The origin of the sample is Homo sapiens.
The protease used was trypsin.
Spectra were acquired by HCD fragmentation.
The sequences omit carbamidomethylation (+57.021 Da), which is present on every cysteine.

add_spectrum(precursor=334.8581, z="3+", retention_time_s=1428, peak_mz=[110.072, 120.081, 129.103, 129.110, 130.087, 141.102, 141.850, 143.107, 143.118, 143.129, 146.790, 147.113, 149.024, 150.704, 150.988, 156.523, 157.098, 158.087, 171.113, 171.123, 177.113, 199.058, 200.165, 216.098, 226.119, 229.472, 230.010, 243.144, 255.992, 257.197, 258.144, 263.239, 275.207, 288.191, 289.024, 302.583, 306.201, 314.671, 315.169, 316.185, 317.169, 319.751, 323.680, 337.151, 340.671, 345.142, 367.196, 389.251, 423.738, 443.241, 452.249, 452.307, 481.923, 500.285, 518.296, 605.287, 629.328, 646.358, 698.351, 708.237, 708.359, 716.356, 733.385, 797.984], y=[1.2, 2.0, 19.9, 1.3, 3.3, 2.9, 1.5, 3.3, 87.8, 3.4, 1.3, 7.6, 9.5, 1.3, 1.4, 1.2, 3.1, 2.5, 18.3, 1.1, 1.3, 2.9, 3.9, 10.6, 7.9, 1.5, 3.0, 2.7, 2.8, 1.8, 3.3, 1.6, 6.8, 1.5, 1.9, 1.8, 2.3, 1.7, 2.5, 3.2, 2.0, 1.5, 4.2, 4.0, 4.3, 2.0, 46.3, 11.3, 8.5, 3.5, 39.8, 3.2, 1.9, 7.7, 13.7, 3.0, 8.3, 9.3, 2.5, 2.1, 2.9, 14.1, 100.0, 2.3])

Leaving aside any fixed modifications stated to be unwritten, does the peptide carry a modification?
The answer is no.

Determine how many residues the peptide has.
It contains 9 residues.

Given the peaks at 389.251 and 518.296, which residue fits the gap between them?
Here the gap is 129.045, a match for glutamate (E) with its residue mass of 129.043.

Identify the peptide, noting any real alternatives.
VGISQENKK, 99%

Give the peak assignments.
129.103 a2; 130.087 y1-NH3; 143.118 internal-GI-CO; 147.113 y1; 157.098 b2; 171.113 internal-GI; 216.098 internal-SQ; 243.144 internal-NK; 257.197 y2-H2O; 258.144 internal-GIS; 275.207 y2; 315.169 y5-NH3²⁺; 323.680 y5²⁺; 345.142 internal-SQE; 367.196 y6²⁺; 389.251 y3; 423.738 y7²⁺; 443.241 y8-H2O²⁺; 452.249 y8²⁺; 500.285 y4-H2O; 518.296 y4; 629.328 y5-NH3; 646.358 y5; 716.356 y6-NH3; 733.385 y6

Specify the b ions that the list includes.
b2.

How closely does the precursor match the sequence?
The expected m/z is 334.8575, making the error +1.9 ppm.